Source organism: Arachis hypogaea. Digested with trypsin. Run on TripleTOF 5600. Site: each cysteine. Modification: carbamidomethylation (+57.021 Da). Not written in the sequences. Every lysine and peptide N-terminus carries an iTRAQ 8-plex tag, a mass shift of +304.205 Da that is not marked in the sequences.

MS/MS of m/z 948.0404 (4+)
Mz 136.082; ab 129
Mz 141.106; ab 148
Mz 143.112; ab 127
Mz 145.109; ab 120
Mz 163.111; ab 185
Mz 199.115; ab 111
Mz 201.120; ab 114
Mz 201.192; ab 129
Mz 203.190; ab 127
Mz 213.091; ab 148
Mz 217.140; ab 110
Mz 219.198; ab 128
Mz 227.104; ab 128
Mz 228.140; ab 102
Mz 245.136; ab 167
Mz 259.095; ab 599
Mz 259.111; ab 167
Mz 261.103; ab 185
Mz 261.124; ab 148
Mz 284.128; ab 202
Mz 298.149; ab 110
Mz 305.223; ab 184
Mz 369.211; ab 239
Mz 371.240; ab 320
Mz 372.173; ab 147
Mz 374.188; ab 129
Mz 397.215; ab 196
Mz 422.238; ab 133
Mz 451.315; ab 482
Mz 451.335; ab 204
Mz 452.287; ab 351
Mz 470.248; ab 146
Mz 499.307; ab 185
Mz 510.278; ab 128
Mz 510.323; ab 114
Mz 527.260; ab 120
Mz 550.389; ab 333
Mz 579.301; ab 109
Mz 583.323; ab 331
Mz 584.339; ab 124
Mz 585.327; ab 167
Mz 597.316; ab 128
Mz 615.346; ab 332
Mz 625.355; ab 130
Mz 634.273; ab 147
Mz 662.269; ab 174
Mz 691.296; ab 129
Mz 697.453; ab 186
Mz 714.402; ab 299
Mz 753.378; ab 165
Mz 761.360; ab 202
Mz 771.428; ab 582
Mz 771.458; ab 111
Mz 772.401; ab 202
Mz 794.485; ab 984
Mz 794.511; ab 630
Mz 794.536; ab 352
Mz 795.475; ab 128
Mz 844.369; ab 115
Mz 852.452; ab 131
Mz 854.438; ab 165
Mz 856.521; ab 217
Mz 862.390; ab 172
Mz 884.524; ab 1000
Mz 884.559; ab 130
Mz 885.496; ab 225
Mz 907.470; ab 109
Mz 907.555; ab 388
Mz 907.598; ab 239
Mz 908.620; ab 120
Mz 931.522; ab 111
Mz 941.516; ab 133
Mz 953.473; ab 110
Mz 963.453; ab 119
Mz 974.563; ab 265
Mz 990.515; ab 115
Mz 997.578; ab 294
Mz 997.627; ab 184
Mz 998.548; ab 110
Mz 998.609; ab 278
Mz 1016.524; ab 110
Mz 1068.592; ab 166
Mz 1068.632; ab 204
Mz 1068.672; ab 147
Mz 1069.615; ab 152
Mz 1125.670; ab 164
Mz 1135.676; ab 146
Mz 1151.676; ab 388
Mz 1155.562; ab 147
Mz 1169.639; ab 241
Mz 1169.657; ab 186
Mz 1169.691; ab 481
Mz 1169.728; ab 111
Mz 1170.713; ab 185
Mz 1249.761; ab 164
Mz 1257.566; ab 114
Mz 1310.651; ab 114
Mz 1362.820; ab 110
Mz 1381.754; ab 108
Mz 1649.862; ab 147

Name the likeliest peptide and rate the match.
FYVGLLATPDAGTGYVTPEAVLNEVLPFVK
Assignment confidence: near certain, 99%
Other possibilities: none close

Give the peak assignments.
y1 at 451.315; y2 at 550.389; y3 at 697.453; y4 at 794.511; y5 at 907.598; y8 at 1249.761; y9 at 1362.820; b1 at 452.287; b2 at 615.346; b3 at 714.402; b4 at 771.428; b5 at 884.524; b7 at 1068.632; b8 at 1169.691; b10 at 1381.754; b8-H2O at 1151.676; b14-H2O at 1649.862; a5 at 856.521

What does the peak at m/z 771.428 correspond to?
m/z 771.428 is b4: the first 4 residues (FYVG), charge 1+.